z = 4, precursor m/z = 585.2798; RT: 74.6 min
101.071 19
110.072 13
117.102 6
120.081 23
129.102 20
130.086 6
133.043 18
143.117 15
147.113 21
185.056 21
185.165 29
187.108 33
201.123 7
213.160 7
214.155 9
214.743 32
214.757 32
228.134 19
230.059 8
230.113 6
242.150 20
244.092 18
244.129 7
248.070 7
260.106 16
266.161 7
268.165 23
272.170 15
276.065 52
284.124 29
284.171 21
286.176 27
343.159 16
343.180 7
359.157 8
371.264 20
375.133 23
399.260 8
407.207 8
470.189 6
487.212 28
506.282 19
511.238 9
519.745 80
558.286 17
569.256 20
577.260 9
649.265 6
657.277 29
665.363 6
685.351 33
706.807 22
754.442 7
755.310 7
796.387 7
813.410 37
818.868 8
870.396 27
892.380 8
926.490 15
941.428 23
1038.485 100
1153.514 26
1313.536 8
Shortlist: {"DKDQVVQIVC(cam)DPADNT(fo)EVHK": 0.85, "other": 0.15}
Monoisotopic mass: 2337.0907 Da | Error: -0.3 ppm | Bond coverage: 13 of 19 | Order taken from the database: D1-K2, D14-V18
Assignments: 147.11: y1+ | 284.17: y2+ | 870.40: y7+ | 941.43: y8+ | 1038.49: y9+ | 519.75: y9++ | 1153.51: y10+ | 577.26: y10++ | 1313.54: y11+ | 657.28: y11++ | 706.81: y12++ | 244.13: b2+ | 359.16: b3+ | 487.21: b4+ | 685.35: b6+ | 343.18: b6++ | 813.41: b7+ | 407.21: b7++ | 926.49: b8+ | 129.10: y1-H2O+ | 130.09: y1-NH3+ | 266.16: y2-H2O+ | 511.24: y9-NH3++ | 818.87: y14-NH3++ | 470.19: b4-NH3+ | 569.26: b5-NH3+ | 796.39: b7-NH3+ | 185.17: internal IV-CO | 213.16: internal IV | 214.16: internal QI-CO | 228.13: internal QV | 242.15: internal QI | 244.09: internal DQ | 248.07: internal C(cam)D-CO | 260.11: internal VC(cam) | 276.07: internal C(cam)D | 284.12: internal DPA | 343.16: internal DQV | 375.13: internal VC(cam)D | 101.07: immonium Q | 110.07: immonium H | 133.04: immonium C(cam)

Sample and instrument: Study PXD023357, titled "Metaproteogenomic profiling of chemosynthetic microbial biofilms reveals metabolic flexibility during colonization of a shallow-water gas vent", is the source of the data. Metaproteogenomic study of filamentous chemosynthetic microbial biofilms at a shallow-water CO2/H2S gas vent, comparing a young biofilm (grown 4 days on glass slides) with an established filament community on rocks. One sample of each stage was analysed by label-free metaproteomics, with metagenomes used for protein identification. Sample details: organism: microbial mat metagenome (Epsilon- and Gammaproteobacteria); material: filamentous microbial biofilm; setting: shallow-water marine gas vent, about 3 m depth; extract: total protein, Laemmli buffer and urea, in-gel trypsin digest; method: label-free nanoLC-MS/MS, C18, Q Exactive HF, data-dependent acquisition. The digest was prepared with trypsin.